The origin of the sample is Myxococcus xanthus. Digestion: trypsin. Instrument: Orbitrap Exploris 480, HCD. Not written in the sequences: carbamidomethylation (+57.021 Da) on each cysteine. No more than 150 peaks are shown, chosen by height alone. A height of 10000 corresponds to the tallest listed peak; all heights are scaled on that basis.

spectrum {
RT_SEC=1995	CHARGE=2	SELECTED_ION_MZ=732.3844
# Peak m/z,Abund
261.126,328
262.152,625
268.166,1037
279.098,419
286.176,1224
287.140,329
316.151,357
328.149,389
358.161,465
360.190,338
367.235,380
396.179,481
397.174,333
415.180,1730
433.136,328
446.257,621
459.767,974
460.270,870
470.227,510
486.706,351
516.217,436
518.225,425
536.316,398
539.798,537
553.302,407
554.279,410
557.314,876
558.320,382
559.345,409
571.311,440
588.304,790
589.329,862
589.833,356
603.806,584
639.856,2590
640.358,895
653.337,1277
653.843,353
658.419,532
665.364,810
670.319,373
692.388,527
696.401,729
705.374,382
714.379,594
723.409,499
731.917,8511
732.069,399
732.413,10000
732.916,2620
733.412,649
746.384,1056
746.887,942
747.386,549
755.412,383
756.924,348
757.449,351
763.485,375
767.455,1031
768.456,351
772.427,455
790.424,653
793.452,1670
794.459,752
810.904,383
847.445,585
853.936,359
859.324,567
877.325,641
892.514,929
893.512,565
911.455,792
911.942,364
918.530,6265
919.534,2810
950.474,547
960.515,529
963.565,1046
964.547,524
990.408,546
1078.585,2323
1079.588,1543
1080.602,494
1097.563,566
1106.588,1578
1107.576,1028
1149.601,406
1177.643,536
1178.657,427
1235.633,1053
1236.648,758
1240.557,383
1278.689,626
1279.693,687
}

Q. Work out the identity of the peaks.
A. 358.16 b3, 360.19 int. PYV, 397.17 b4-H2O, 415.18 b4, 446.26 y4, 459.77 y8 2+, 460.27 y8 2+ iso1, 559.35 y5, 588.30 int. PYVLD, 658.42 y6, 918.53 y8, 919.53 y8 iso1, 1106.59 y10, 1235.63 y11

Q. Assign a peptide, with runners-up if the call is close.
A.
  DIEGMPYVLDLAK (0.90)